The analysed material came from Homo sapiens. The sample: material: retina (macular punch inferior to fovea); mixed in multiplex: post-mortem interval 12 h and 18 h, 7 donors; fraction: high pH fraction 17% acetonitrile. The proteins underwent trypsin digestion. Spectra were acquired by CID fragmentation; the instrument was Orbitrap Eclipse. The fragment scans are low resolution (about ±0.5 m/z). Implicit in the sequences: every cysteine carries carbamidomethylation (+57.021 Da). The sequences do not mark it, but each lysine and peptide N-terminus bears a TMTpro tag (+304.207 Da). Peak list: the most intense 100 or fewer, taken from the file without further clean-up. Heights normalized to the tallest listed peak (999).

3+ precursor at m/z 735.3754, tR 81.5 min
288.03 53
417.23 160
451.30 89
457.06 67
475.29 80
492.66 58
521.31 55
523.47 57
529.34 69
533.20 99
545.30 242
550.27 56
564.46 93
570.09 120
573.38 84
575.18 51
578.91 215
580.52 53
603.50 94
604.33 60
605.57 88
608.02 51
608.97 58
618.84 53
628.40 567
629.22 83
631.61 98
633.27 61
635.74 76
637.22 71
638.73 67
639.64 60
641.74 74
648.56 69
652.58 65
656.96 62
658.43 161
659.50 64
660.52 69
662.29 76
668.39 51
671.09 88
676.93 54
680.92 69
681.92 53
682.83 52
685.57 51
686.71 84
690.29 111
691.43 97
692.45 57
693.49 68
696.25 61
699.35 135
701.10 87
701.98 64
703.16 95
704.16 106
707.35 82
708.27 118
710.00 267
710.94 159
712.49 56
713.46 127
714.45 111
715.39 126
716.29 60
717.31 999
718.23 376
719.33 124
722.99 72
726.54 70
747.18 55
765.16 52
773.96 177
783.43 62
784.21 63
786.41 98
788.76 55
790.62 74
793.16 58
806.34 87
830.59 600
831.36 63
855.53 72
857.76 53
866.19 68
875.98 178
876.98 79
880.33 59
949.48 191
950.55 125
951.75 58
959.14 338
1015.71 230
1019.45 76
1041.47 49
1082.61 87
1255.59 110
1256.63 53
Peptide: DSYLEEDVYQLQELR
ID confidence: 90%
Mods: only the fixed ones
Calculated monoisotopic mass: 2203.0969 Da
Error: +3.4 ppm
Matched intensity: 35%
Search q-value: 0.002
Stretches of unproven order: D1-L4
Fragment annotation: 830.59 b11^2, 628.40 b8^2, 959.14 b13^2, 710.00 b9^2, 545.30 y4, 1015.71 b14^2, 578.91 b7^2, 949.48 y7, 773.96 b10^2, 658.43 y5, 417.23 y3, 950.55 y7 M+1, 1255.59 b8, 786.41 y6, 573.38 y9-H2O^2, 475.29 y7^2, 659.50 y5 M+1, 783.43 b4, 1256.63 b8 M+1, 1041.47 b6